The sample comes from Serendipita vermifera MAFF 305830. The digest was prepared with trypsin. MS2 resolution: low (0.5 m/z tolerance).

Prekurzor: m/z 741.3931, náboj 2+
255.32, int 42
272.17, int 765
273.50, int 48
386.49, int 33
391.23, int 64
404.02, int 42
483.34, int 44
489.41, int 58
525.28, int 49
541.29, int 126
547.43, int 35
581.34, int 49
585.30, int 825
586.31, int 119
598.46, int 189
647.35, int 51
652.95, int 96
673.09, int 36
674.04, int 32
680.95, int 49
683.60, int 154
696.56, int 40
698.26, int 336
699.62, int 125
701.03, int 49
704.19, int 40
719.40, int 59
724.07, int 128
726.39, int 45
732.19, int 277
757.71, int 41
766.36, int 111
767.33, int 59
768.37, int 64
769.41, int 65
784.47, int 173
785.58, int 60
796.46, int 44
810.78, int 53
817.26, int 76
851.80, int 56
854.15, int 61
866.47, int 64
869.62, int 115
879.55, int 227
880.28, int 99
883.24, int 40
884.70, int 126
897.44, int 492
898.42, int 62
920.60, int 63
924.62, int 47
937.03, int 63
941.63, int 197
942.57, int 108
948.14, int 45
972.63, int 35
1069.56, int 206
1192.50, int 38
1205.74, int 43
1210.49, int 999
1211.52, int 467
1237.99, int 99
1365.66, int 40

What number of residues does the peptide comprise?
It has 13 residues.

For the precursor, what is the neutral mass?
It comes to 1480.772 Da, via (m/z − 1.00728) × 2.

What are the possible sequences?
{"LGLEQGWLPTDPR": 0.99}

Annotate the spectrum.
{"272.17": "y2+", "585.30": "y5+", "698.26": "y6+", "884.70": "y7+", "941.63": "y8+", "1069.56": "y9+", "541.29": "b5+", "598.46": "b6+", "784.47": "b7+", "897.44": "b8+", "1210.49": "b11+", "866.47": "y7-H2O+", "581.34": "b6-NH3+", "766.36": "b7-H2O+", "879.55": "b8-H2O+", "880.28": "b8-NH3+", "1192.50": "b11-H2O+", "732.19": "prec-H2O++", "586.31": "y5+ 13C", "785.58": "b7+ 13C", "898.42": "b8+ 13C", "942.57": "y8+ 13C", "1211.52": "b11+ 13C"}

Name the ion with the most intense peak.
m/z 1210.49 = b11+; the first 11 residues (LGLEQGWLPTD), charge 1+.

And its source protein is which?
glucan 1,3-beta-glucosidase (M408DRAFT_38339, A0A0C3ASI1), residues 421 to 433.

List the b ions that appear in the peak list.
b5, b6, b7, b8 and b11.